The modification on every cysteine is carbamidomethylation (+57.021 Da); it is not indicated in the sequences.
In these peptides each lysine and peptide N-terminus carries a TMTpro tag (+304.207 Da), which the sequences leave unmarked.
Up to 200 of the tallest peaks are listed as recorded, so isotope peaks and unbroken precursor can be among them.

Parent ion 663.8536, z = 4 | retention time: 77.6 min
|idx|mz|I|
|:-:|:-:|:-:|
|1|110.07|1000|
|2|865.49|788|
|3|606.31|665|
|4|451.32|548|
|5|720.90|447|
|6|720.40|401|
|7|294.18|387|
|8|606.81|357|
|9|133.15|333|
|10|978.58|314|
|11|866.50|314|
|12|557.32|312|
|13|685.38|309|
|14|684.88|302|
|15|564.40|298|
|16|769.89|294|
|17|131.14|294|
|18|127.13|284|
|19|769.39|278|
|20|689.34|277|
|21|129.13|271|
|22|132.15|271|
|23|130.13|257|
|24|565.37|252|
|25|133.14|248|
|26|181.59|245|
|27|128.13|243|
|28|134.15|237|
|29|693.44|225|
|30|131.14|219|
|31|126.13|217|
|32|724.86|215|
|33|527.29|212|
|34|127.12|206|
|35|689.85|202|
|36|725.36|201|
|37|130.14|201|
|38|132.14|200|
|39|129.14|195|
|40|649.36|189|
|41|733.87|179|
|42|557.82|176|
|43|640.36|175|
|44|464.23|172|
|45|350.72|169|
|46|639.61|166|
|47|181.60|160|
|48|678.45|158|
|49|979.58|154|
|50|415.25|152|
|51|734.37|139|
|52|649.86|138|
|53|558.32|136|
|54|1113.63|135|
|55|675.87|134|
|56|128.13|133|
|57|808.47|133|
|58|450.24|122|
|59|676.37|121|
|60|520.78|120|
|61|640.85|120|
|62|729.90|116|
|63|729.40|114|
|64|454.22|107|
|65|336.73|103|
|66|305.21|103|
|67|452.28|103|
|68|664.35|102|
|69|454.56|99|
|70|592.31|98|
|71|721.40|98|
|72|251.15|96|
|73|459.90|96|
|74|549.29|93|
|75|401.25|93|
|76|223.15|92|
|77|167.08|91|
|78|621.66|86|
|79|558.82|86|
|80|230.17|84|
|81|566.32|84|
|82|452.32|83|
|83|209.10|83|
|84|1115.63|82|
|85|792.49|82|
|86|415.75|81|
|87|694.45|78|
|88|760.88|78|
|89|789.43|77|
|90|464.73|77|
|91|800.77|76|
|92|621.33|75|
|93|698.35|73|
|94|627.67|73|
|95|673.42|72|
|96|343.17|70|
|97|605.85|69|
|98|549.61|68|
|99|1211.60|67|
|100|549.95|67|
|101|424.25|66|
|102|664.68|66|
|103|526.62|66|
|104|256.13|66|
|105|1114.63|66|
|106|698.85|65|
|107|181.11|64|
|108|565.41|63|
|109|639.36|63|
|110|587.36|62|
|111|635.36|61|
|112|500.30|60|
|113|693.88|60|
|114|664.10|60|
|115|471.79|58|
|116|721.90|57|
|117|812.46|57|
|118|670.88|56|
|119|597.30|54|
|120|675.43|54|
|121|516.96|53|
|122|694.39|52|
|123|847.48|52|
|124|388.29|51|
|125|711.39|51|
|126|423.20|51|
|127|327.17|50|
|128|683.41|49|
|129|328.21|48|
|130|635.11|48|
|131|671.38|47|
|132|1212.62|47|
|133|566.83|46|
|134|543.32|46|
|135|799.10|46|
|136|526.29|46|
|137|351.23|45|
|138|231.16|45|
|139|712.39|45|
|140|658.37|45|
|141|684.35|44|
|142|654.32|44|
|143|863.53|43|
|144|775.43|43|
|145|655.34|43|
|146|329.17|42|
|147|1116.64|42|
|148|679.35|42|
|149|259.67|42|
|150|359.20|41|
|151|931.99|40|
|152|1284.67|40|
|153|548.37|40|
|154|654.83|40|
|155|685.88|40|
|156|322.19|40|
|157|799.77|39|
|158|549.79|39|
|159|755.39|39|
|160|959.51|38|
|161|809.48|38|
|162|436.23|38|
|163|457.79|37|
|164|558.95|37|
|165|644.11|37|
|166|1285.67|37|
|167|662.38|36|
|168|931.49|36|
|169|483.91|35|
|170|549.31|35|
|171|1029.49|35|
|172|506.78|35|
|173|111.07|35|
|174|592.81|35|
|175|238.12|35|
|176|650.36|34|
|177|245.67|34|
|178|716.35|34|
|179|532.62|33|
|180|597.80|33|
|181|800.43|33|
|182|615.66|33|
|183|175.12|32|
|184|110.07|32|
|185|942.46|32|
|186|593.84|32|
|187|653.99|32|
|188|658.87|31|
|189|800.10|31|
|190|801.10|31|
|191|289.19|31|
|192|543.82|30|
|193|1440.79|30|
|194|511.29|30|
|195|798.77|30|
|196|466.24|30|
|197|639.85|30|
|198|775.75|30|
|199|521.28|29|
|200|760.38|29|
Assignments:
y1	451.32
y2	564.40
y3	693.44
y4	808.47
y5	865.49
y6	978.58
y7	1115.63
y8++	593.84
b1++	231.16
b2++	259.67
b3++	343.17
b5++	464.23
b6++	520.78
b7++	549.29
b8	1211.60
b8++	606.31
b10++	698.35
b11++	733.87
b12++	769.39
b13+++	558.95
b16+++	653.99
y3-H2O	675.43
y5-H2O	847.48
y7-H2O++	549.31
b3-H3PO4	587.36
b3-H3PO4++	294.18
b4-H3PO4++	350.72
b5-H3PO4++	415.25
b6-H3PO4++	471.79
b7-H3PO4++	500.30
b8-H3PO4	1113.63
b8-H3PO4++	557.32
b8-H2O++	597.30
b9-H3PO4++	605.85
b10-H3PO4++	649.36
b10-H2O++	689.34
b11-H3PO4++	684.88
b11-H2O++	724.86
b12-H3PO4++	720.40
b12-H2O++	760.38
b16-H3PO4++	931.49
precursor-H3PO4++++	639.36
int(AH-CO)	181.11
int(AH)	209.10
int(HL-CO)	223.15
int(PSA-H2O)	238.12
int(HL)	251.15
int(PSA)	256.13
int(AHL)	322.19
int(PSAA)	327.17
int(HLGD)	423.20
immonium H	110.07
intact tag	305.21
reporter	126.13
reporter	127.12
reporter	127.13
reporter	128.13
reporter	128.13
reporter	129.13
reporter	129.14
reporter	130.13
reporter	130.14
reporter	131.14
reporter	131.14
reporter	132.14
reporter	132.15
reporter	133.14
reporter	133.15
reporter	134.15
immonium H iso1	111.07
b4-H3PO4++ iso1	351.23
b5-H3PO4++ iso1	415.75
y1 iso1	452.32
b5++ iso1	464.73
b6++ iso1	521.28
b7++ iso1	549.79
b8-H3PO4++ iso1	557.82
b8-H3PO4++ iso2	558.32
b8-H3PO4++ iso3	558.82
y2 iso1	565.41
b8-H2O++ iso1	597.80
b8++ iso1	606.81
precursor-H3PO4++++ iso1	639.61
b10-H3PO4++ iso1	649.86
b10-H3PO4++ iso2	650.36
b16+++ iso1	654.32
b11-H3PO4++ iso1	685.38
b11-H3PO4++ iso2	685.88
b10-H2O++ iso1	689.85
y3 iso1	694.45
b10++ iso1	698.85
b12-H3PO4++ iso1	720.90
b12-H3PO4++ iso2	721.40
b12-H3PO4++ iso3	721.90
b11-H2O++ iso1	725.36
b11++ iso1	734.37
b12++ iso1	769.89
y4 iso1	809.48
y5 iso1	866.50
b16-H3PO4++ iso1	931.99
y6 iso1	979.58
b8-H3PO4 iso1	1114.63
y7 iso1	1116.64
b8 iso1	1212.62
Shortlist:
1. RGS[Phospho]LELGNPSAAHLGDELK	confident
Error: -2.9 ppm
Bond coverage: 16 of 18
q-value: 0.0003
Species: Mus musculus
Neutral mass: 2651.385 Da

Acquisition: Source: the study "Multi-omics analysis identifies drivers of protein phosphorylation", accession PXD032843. Species sampled: Mus musculus. Sample details: strain: Collaborative Cross strains (mixed in multiplex); material: heart; treatment: fasted 6 hours; extract: Fe-NTA phosphopeptide enrichment; multiplexed samples: male and female mice of 58 Collaborative Cross strains plus pooled reference. Proteins were subjected to digestion with trypsin. Dissociation method: HCD.